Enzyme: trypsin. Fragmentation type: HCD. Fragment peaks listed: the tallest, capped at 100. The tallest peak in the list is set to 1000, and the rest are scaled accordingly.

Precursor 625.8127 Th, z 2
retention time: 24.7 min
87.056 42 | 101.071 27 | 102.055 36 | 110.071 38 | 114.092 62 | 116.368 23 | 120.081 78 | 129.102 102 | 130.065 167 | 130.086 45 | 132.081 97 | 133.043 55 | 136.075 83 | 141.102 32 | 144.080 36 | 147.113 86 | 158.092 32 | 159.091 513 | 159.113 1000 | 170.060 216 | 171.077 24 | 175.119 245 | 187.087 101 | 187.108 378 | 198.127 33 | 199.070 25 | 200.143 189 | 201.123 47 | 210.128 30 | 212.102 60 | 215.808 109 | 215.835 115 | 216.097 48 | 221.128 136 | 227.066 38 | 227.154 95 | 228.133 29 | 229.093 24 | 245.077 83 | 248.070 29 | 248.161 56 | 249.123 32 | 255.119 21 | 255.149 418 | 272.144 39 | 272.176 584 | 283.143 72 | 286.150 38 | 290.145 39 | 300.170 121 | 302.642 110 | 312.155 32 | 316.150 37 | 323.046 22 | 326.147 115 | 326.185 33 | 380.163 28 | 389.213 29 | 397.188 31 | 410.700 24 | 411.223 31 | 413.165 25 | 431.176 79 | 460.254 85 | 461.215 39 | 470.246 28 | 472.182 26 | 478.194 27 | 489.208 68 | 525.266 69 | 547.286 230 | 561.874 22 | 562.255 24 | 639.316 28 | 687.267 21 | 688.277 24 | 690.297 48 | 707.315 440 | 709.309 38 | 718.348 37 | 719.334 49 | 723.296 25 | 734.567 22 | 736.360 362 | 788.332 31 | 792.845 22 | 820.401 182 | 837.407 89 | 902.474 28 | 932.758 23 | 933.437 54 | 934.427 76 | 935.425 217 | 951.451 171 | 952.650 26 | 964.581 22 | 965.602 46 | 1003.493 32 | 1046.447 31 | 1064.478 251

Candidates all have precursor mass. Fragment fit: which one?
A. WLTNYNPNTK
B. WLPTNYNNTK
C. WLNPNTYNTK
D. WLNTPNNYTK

Option: D; peptide: WLNTPNNYTK. The number of matched b and y ions is 5 for A, 5 for B, 6 for C and 8 for D.

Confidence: 0.99
Marked peaks: {"immonium N": 87.056, "y1-H2O": 129.102, "y1-NH3": 130.086, "immonium Y": 136.075, "y1": 147.113, "immonium W": 159.091, "y2": 248.161, "a2": 272.176, "b2": 300.170, "internal PNN": 326.147, "b3-NH3": 397.188, "y3": 411.223, "internal PNNY": 489.208, "y4": 525.266, "y6-H2O": 718.348, "y6-NH3": 719.334, "y6": 736.360, "y7": 837.407, "y8-H2O": 933.437, "y8-NH3": 934.427, "y8": 951.451}
Likely interfering peptide: SVEDIC[Carbamidomethyl]SAVDR, 2+, precursor 625.79. Ions: y1 175.119, b2 187.108, y2 290.145, b3 316.150, y3 389.213, b4 431.176, y4 460.254, y5 547.286, y6 707.315, y7 820.401, y8 935.425